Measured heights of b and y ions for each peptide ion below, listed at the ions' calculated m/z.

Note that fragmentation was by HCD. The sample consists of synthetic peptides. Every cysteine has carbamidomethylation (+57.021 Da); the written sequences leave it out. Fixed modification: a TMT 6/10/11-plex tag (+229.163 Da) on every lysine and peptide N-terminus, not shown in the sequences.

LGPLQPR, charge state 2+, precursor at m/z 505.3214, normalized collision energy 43
175.119	30	y1
272.172	54	y2
343.254	45	b1
400.230	5	y3
400.276	100	b2
497.328	12	b3
513.314	3	y4
610.413	61	b4
667.389	53	y6
738.471	30	b5

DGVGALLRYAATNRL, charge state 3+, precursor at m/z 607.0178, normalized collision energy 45
132.102	5	y1
288.203	6	y2
345.197	29	b1
402.219	28	b2
482.770	3	y8^2+
501.287	25	b3
503.294	8	y4
506.311	17	b8^2+
539.312	2	y9^2+
558.308	79	b4
574.331	17	y5
587.843	4	b9^2+
623.361	12	b10^2+
629.346	100	b5
645.368	29	y6
658.880	7	b11^2+
659.883	7	y12^2+
709.417	4	y13^2+
737.928	6	y14^2+
742.430	36	b6
766.425	8	b13^2+
808.431	18	y7
855.514	7	b7
1174.678	2	b9
1245.715	2	b10

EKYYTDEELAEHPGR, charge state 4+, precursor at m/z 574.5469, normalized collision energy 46
165.100	1	y3^2+
175.119	41	y1
232.140	7	y2
233.630	6	y4^2+
329.193	68	y3
333.670	1	y6^2+
358.739	10	b2^2+
359.213	6	b1
440.271	18	b3^2+
466.252	27	y4
521.802	17	b4^2+
572.326	10	b5^2+
595.295	13	y5
629.840	100	b6^2+
666.332	20	y6
694.361	40	b7^2+
758.882	29	b8^2+
779.416	5	y7
815.424	4	b9^2+
879.534	1	b3
908.458	1	y8
1042.597	1	b4
1258.672	2	b6

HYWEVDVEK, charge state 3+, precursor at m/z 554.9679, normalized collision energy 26
302.697	6	y3^2+
358.690	25	b3^2+
360.210	1	y4^2+
367.229	13	b1
376.276	36	y1
409.745	2	y5^2+
423.211	100	b4^2+
472.745	27	b5^2+
505.318	90	y2
530.258	93	b6^2+
579.793	5	b7^2+
604.387	38	y3
644.314	2	b8^2+
716.372	18	b3
719.414	75	y4
818.482	20	y5
845.414	38	b4
944.483	9	b5
947.525	7	y6
1059.510	19	b6
1158.578	1	b7

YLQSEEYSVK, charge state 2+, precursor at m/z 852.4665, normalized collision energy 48
376.276	39	y1
393.234	100	b1
475.344	10	y2
506.318	32	b2
562.376	11	y3
634.376	21	b3
721.408	8	b4
725.440	5	y4
850.451	9	b5
854.482	2	y5
979.493	7	b6
1142.557	1	b7

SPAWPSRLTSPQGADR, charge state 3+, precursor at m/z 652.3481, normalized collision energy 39
175.119	100	y1
290.146	4	y2
317.202	53	b1
322.162	6	y6^2+
361.183	2	y3
365.678	1	y7^2+
418.204	8	y4
485.292	53	b3
506.282	15	b7^2+
546.263	4	y5
550.794	3	y10^2+
562.824	1	b8^2+
613.348	5	b9^2+
656.864	16	b10^2+
671.371	43	b4
730.348	14	y7
735.876	5	y13^2+
768.424	1	b5
769.420	7	b12^2+
771.395	4	y14^2+
797.931	7	b13^2+
819.921	30	y15^2+
831.396	15	y8
833.449	4	b14^2+
855.456	4	b6
890.963	19	b15^2+
944.480	11	y9

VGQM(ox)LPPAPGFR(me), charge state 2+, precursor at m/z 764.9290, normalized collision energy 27
189.135	24	y1
329.239	40	b1
386.260	9	b2
490.277	22	y4
514.319	13	b3
658.367	9	y6
661.354	14	b4
755.420	100	y7
774.438	65	b5
868.504	15	y8
1039.581	30	b8
1136.634	6	b9
1143.598	4	y10
1200.619	16	y11
1340.723	10	b11

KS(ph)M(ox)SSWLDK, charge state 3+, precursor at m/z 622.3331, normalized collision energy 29
294.218	26	b1^2+
376.276	100	y1
377.717	66	b2^2+
451.235	18	b3^2+
491.303	50	y2
494.751	18	b4^2+
538.267	5	b5^2+
587.428	4	b1
604.387	57	y3
631.306	10	b6^2+
687.848	11	b7^2+
745.362	21	b8^2+
790.466	34	y4
877.498	28	y5
964.530	20	y6
1111.566	9	y7

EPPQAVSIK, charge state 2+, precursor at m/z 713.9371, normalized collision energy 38
359.213	96	b1
376.276	38	y1
437.782	1	y6^2+
456.266	15	b2
486.308	19	y7^2+
489.360	14	y2
534.834	100	y8^2+
576.392	37	y3
675.460	13	y4
681.377	4	b4
746.497	14	y5
752.414	6	b5
851.482	4	b6
874.556	5	y6
938.514	3	b7
971.609	10	y7
1068.661	29	y8

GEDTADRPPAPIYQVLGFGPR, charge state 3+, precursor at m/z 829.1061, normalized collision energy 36
175.119	14	y1
272.172	5	y2
287.192	7	b1
329.193	8	y3
416.234	16	b2
487.741	86	b7^2+
531.261	82	b3
533.283	14	y5
536.267	4	b8^2+
620.312	16	b10^2+
623.851	10	y11^2+
632.309	20	b4
646.367	14	y6
659.369	2	y12^2+
668.838	3	b11^2+
703.346	26	b5
725.380	21	b12^2+
745.436	12	y7
756.422	44	y14^2+
806.912	17	b13^2+
818.373	69	b6
834.473	94	y15^2+
870.941	55	b14^2+
873.494	19	y8
891.986	3	y16^2+
920.476	41	b15^2+
927.505	7	y17^2+
974.474	8	b7
977.018	23	b16^2+
978.029	100	y18^2+
1005.528	37	b17^2+
1035.542	16	y19^2+
1036.557	44	y9
1079.062	15	b18^2+
1100.063	9	y20^2+
1107.573	16	b19^2+
1149.641	10	y10
1156.100	26	b20^2+
1246.694	76	y11
1317.731	14	y12
1414.784	22	y13
1511.837	83	y14